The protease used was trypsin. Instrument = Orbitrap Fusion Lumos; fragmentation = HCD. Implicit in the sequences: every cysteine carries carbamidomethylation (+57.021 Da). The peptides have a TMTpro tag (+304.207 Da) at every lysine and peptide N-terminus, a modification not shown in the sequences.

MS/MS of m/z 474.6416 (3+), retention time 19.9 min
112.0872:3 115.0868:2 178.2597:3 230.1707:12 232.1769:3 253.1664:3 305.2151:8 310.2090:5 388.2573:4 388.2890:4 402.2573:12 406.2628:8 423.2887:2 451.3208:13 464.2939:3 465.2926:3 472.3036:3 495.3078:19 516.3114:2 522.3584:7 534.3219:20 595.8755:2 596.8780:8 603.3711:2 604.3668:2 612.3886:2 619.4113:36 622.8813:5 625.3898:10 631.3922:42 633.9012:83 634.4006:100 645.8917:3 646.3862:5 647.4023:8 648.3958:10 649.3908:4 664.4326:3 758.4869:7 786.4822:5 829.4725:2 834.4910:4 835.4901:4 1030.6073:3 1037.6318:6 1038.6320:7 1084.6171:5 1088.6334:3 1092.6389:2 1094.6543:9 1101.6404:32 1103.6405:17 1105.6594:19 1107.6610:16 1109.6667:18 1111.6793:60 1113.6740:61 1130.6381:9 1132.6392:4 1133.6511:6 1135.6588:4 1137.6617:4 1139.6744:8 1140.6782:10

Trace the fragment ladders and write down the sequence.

For the precursor at m/z 474.6416 in charge state 3+, the neutral mass is 1420.903 Da.

y ladder as read from the C-terminus, with water plus a proton (19.018) as the base:
y1 451.3208: +432.3030 = K(+304.21)
y2 522.3584: +71.0376 = A
y3 619.4113: +97.0529 = P
From the last y ion to the intact peptide (MH+): 802.50 = a stretch that the mass alone does not identify

The b series goes from the N-terminus, and its starting value is a proton (1.007):
b1 406.2628: +405.2555 = T with the terminal +304.21
b2 534.3219: +128.0591 = Q
b3 647.4023: +113.0804 = L/I

Given the precursor mass, the b ion at 647.4023 and the y ion at 619.4113 break bonds that are 156.10 apart: R

The matched sequence, TQIRPAK, has a theoretical mass of 1420.901 Da. The steps do not tell L from I, so the letters chosen there are not shown by the ladders.

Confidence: 99%
Fragment annotation: imm. R-17 at 112.0872, y2-17^2 at 253.1664, whole tag at 305.2151, y3^2 at 310.2090, y4^2 at 388.2573, b4^2 at 402.2573, b1 at 406.2628, y1 at 451.3208, b2-18 at 516.3114, y2 at 522.3584, b2 at 534.3219, y3 at 619.4113, b3 at 647.4023, y4-17 at 758.4869, b4-17 at 786.4822